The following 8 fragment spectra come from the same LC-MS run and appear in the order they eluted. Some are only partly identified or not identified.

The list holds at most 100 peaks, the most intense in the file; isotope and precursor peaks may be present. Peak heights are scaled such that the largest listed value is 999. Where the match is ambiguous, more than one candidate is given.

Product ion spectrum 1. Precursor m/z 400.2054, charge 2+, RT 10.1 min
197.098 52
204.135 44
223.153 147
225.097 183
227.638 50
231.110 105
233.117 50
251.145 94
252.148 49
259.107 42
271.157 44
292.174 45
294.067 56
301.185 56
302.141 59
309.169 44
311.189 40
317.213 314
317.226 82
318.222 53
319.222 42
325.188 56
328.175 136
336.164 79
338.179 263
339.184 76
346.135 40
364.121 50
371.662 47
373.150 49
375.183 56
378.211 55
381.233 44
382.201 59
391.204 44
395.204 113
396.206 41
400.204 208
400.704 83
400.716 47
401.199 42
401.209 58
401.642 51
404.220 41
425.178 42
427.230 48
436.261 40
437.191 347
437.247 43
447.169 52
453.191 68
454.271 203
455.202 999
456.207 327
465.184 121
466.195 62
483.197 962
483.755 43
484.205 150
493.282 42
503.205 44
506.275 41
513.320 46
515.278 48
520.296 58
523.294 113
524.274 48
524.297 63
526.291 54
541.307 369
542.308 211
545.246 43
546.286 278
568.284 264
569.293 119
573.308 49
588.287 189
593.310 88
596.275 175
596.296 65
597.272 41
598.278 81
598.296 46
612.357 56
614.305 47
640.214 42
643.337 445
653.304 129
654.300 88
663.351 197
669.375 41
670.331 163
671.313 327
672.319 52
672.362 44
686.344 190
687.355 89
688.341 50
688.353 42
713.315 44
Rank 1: (pyro)-EFSHLGK (0.35)
Peaks accounted for:
204.135  y(2) +GK
317.213  y(3) +L
454.271  y(4) +H
227.638  y(4) 2+
541.307  y(5) +S
271.157  y(5) 2+
259.107  b(2) +(pyro)-EF
346.135  b(3) +S
483.197  b(4) +H
596.275  b(5) +L
653.304  b(6) +G
437.247  y(4)-NH3
523.294  y(5)-H2O
524.274  y(5)-NH3
465.184  b(4)-H2O
231.110  a(2)
455.202  a(4)
568.284  a(5)
391.204  p-H2O 2+
400.204  p 2+
338.179  int(SHL)
395.204  int(SHLG)
339.184  int(SHL) isotope
396.206  int(SHLG) isotope
400.704  p 2+ isotope
401.209  p 2+ 2nd isotope
456.207  a(4) isotope
484.205  b(4) isotope
524.297  y(5)-H2O isotope
542.308  y(5) isotope
597.272  b(5) isotope

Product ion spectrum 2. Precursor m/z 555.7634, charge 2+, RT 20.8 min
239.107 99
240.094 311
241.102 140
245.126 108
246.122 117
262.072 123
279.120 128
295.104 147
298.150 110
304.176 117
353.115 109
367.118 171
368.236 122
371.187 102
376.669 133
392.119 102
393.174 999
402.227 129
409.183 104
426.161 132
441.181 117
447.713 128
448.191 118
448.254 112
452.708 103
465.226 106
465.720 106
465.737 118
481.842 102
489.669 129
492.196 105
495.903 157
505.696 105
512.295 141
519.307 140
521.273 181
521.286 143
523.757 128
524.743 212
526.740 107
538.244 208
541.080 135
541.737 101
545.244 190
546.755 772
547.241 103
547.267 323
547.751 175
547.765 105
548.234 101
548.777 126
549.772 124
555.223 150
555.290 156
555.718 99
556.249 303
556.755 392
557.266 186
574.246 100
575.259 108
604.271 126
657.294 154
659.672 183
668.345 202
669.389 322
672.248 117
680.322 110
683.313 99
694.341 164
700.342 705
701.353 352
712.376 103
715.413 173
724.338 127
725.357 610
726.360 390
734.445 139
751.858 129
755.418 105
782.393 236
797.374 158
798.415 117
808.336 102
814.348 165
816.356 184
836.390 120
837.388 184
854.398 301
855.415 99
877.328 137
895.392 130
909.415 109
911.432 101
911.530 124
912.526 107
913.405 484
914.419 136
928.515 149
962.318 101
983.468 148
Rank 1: QQEGFKPNY (0.99)
Mass error: -1.7 ppm
Order not shown by the fragments: P7-N8
Peaks accounted for:
393.174  y(3) +PNY
521.273  y(4) +K
668.345  y(5) +F
725.357  y(6) +G
854.398  y(7) +E
465.226  b(8) 2+
836.390  y(7)-H2O
837.388  y(7)-NH3
240.094  b(2)-NH3
426.161  b(4)-NH3
700.342  b(6)-H2O
911.432  b(8)-H2O
546.755  p-H2O 2+
547.241  p-NH3 2+
726.360  y(6) isotope

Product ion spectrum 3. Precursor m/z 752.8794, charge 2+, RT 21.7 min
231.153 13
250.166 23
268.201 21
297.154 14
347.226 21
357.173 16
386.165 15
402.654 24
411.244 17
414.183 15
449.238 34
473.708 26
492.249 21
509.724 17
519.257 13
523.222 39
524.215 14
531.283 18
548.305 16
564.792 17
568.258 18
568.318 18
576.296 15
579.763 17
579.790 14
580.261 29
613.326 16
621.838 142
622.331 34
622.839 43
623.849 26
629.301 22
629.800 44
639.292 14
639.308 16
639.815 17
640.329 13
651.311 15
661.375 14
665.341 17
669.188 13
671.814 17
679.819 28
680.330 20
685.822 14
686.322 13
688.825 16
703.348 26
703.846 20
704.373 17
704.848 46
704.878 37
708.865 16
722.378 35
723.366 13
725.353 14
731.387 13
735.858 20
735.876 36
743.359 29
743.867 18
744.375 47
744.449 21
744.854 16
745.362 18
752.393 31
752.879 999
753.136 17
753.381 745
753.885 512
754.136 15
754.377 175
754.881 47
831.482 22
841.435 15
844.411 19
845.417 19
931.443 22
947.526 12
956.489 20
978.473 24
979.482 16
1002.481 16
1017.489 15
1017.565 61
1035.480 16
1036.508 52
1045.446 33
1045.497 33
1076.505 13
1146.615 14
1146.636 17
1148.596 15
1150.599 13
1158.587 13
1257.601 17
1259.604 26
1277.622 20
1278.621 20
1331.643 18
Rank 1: no peptide assigned

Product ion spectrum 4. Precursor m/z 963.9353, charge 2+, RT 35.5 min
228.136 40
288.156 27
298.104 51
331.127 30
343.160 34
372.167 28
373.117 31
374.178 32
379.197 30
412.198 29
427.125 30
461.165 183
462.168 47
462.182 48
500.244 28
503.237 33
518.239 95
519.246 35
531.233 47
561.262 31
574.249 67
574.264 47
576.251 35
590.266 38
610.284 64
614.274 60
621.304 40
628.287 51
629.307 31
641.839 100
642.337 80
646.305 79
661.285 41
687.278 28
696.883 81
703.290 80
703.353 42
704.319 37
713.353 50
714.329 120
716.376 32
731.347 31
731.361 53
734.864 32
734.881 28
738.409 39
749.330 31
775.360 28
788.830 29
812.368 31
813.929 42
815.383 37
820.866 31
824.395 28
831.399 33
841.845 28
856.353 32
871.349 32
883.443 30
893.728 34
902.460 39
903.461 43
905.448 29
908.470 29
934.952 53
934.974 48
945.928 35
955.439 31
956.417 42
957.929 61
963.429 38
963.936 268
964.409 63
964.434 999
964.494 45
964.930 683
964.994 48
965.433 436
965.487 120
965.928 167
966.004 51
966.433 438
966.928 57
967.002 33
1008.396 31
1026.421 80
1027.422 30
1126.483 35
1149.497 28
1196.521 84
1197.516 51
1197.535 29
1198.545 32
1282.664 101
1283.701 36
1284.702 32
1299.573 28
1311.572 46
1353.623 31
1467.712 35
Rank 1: NLDSTTVAVHGEEIYC(triox)K (0.90)
Mass error: -6.0 ppm
Order not shown by the fragments: N1-L2, T6-V7, A8-V9, H10-E12, C16-K17
Peaks accounted for:
298.104  y(2) +C(triox)K
461.165  y(3) +Y
574.249  y(4) +I
703.290  y(5) +E
1026.421  y(8) +HGE
1196.521  y(10) +AV
749.330  y(13) 2+ +TTV
228.136  b(2) +NL
343.160  b(3) +D
531.233  b(5) +ST
731.361  b(7) +TV
1353.623  b(13)
815.383  b(15) 2+ +IY
871.349  y(7)-H2O
1008.396  y(8)-H2O
841.845  y(15)-NH3 2+
614.274  b(6)-H2O
713.353  b(7)-H2O
714.329  b(7)-NH3
883.443  b(9)-H2O
703.353  a(7)
955.439  p-NH3 2+
963.936  p 2+
462.168  y(3) isotope
1027.422  y(8) isotope
1197.516  y(10) isotope

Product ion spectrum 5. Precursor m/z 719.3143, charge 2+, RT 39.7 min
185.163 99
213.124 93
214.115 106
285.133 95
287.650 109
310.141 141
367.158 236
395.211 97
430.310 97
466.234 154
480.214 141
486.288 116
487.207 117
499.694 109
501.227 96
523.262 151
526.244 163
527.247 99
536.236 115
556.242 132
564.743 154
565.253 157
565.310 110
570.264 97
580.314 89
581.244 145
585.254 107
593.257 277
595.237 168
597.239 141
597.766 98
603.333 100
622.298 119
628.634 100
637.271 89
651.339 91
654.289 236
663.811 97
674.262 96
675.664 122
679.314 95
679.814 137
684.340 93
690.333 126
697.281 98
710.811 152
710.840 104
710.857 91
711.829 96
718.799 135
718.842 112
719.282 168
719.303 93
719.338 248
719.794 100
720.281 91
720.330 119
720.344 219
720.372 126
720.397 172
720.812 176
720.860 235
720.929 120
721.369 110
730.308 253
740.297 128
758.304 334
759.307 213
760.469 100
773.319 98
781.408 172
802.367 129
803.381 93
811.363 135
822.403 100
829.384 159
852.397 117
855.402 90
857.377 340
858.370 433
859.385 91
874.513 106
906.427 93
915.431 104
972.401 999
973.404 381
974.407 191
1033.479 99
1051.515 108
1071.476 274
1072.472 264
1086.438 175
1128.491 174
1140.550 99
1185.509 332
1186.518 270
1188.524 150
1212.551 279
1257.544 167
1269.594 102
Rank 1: NEHVDYVDVGGAY (0.99)
Mass error: -4.7 ppm
Order not shown by the fragments: N1-E2, H3-V4, A12-Y13
Peaks accounted for:
310.141  y(3) +GAY
367.158  y(4) +G
466.234  y(5) +V
581.244  y(6) +D
597.766  y(11) 2+
480.214  b(4)
595.237  b(5) +D
758.304  b(6) +Y
857.377  b(7) +V
972.401  b(8) +D
1071.476  b(9) +V
536.236  b(9) 2+
1128.491  b(10) +G
564.743  b(10) 2+
1185.509  b(11) +G
593.257  b(11) 2+
740.297  b(6)-H2O
556.242  b(10)-NH3 2+
730.308  a(6)
710.811  p-NH3 2+
214.115  int(VGG)
759.307  b(6) isotope
973.404  b(8) isotope
974.407  b(8) 2nd isotope
1072.472  b(9) isotope
1186.518  b(11) isotope

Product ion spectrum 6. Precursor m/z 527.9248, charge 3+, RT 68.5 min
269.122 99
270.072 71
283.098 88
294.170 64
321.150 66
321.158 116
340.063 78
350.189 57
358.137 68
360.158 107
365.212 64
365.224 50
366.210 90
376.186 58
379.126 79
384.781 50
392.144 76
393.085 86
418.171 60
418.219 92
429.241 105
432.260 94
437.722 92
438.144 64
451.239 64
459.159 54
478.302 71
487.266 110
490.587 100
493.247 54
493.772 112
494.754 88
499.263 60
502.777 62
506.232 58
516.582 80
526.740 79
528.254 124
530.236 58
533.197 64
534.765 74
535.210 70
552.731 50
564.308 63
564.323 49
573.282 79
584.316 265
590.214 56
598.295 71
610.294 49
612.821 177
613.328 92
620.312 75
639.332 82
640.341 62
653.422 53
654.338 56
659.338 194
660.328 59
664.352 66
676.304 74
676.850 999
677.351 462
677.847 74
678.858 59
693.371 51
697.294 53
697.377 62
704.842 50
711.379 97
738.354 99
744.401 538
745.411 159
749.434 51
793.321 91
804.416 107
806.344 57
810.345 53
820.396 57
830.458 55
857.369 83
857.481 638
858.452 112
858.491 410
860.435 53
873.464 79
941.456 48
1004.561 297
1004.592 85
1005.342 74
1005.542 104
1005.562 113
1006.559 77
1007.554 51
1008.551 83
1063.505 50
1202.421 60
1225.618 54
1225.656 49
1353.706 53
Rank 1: NN(deam)GAGYFLEHLAFK (0.95)
Mass error: -6.2 ppm
Order not shown by the fragments: N1-N2, G3-A4, E9-H10, A12-K14
Peaks accounted for:
365.224  y(3) +AFK
478.302  y(4) +L
744.401  y(6) +EH
857.481  y(7) +L
429.241  y(7) 2+
1004.561  y(8) +F
502.777  y(8) 2+
584.316  y(9) 2+ +Y
612.821  y(10) 2+ +G
676.850  y(12) 2+ +GA
358.137  b(4)
552.731  b(10) 2+
493.772  y(8)-H2O 2+
639.332  y(11)-H2O 2+
270.072  b(3)-NH3
613.328  y(10) 2+ isotope
677.351  y(12) 2+ isotope
677.847  y(12) 2+ 2nd isotope
745.411  y(6) isotope
858.491  y(7) isotope

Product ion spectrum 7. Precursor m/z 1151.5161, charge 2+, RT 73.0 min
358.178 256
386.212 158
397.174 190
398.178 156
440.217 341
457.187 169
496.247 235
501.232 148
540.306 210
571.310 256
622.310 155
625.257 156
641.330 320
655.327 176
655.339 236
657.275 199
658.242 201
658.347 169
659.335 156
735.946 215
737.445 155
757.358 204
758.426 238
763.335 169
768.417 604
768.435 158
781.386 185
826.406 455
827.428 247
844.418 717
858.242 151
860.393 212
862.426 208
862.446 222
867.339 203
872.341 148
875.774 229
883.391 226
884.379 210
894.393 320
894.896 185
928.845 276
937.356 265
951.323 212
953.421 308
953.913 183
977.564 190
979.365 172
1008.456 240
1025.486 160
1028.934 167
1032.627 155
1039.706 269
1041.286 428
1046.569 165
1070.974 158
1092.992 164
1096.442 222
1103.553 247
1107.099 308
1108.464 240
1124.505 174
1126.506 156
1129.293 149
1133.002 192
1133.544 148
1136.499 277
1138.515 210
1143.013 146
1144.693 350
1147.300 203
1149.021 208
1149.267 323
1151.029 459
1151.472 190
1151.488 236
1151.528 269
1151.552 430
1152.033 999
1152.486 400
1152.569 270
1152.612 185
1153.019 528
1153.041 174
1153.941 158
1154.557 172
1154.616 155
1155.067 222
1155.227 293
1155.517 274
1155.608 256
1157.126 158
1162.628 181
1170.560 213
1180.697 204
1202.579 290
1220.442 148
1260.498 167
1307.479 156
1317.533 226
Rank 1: SSSLTLSWYGSSYDGGSAVQSY (0.85)
Mass error: +4.5 ppm
Order not shown by the fragments: S1-W8, G10-Y13, D14-A18, Q20-Y22
Peaks accounted for:
397.174  y(3) +QSY
496.247  y(4) +V
883.391  y(9)
862.426  b(8)
1025.486  b(9) +Y
1260.498  y(13)-NH3
571.310  b(6)-H2O
658.347  b(7)-H2O
844.418  b(8)-H2O
1143.013  p-NH3 2+

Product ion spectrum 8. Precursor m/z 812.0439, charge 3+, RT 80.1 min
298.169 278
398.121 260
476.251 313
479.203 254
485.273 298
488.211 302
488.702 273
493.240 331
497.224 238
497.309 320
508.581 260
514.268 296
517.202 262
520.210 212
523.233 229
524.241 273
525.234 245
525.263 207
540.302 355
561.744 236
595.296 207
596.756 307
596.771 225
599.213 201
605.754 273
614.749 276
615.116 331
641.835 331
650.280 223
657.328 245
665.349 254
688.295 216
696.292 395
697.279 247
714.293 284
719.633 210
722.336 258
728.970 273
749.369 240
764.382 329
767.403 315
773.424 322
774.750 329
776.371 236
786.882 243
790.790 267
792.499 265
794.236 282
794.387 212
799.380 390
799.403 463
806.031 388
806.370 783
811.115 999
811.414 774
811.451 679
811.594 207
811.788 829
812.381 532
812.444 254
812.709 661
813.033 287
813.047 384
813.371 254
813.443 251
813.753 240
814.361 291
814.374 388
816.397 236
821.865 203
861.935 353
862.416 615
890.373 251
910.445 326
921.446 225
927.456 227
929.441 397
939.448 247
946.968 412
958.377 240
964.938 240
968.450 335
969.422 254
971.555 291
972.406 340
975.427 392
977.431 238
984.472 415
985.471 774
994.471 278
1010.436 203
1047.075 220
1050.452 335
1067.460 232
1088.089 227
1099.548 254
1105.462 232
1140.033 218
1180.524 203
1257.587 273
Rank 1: QDGNEAVGGFFSQIGQLYMVHH (0.55)
Peaks accounted for:
799.403  y(6)
927.456  y(7) +Q
984.472  y(8) +G
910.445  y(16) 2+
714.293  b(7)
975.427  b(10) +GGF
1140.033  b(21) 2+
696.292  b(7)-H2O
697.279  b(7)-NH3
958.377  b(10)-NH3
1105.462  b(11)-NH3
806.031  p-H2O 3+
806.370  p-NH3 3+

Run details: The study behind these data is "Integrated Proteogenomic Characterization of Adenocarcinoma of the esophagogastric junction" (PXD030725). Derived from Homo sapiens. Conditions of this sample: material: esophagogastric junction tissue. Protein digestion was performed with trypsin. The mass spectrometer was autoflex.